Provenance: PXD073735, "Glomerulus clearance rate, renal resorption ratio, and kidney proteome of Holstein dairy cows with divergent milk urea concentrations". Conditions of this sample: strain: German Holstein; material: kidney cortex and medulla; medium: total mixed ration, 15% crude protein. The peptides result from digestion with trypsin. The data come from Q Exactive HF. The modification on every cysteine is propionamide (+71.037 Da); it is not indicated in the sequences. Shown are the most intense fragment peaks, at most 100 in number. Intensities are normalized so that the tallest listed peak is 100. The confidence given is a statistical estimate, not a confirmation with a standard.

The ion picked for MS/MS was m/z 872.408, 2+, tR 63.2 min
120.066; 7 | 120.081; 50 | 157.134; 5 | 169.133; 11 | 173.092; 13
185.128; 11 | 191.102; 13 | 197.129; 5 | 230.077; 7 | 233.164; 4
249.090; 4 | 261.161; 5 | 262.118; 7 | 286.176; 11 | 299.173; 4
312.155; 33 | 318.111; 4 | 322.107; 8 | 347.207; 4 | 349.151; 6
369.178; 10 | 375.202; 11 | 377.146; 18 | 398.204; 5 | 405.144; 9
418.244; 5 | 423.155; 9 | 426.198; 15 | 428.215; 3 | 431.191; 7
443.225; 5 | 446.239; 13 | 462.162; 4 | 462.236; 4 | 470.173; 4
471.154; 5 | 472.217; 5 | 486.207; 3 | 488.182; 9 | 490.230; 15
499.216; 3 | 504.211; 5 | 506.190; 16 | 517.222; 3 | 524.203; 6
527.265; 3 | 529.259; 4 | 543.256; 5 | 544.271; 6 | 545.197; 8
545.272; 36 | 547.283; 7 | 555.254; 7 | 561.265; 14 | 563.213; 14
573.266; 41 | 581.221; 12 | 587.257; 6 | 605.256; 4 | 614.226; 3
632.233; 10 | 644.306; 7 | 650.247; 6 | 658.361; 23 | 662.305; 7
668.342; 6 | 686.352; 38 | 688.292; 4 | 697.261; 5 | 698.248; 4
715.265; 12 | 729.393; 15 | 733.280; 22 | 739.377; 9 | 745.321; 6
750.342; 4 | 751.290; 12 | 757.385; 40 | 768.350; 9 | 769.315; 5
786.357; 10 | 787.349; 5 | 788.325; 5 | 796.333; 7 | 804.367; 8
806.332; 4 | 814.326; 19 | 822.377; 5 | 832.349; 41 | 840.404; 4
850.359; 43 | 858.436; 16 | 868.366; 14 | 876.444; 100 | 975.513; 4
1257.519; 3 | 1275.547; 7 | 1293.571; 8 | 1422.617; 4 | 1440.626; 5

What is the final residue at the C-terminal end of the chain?
Threonine, T.

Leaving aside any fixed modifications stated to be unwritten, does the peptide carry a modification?
Reportable modification: yes; oxidation on M3.

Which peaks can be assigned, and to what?
  120.07 y(1)
  120.08 imm. F
  173.09 y(2)-H2O
  191.10 y(2)
  230.08 internal-DGG
  262.12 internal-GGF
  286.18 y(3)-H2O
  312.16 internal-PVD
  322.11 b(3)
  369.18 internal-PVDG
  375.20 internal-GGFL
  377.15 internal-DGGF
  405.14 b(4)-H2O
  423.16 b(4)
  426.20 internal-PVDGG
  506.19 b(5)-H2O
  517.22 b(6)-CH4SO
  524.20 b(5)
  547.28 y(6)-H2O
  563.21 b(6)-H2O
  573.27 internal-PVDGGF
  581.22 b(6)
  650.25 b(7)-H2O
  662.31 y(7)-H2O
  751.29 b(8)-H2O
  769.32 b(8)
  840.40 p-CH4SO(2+)
  850.36 b(9)-H2O
  858.44 y(9)-H2O
  868.37 b(9)
  876.44 y(9)
  975.51 y(10)
  1275.55 b(14)-H2O
  1293.57 b(14)
  1422.62 b(15)-H2O
  1440.63 b(15)

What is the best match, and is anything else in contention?
1. SSM[Oxidation]TTGSTVPVDGGFLAT (99%)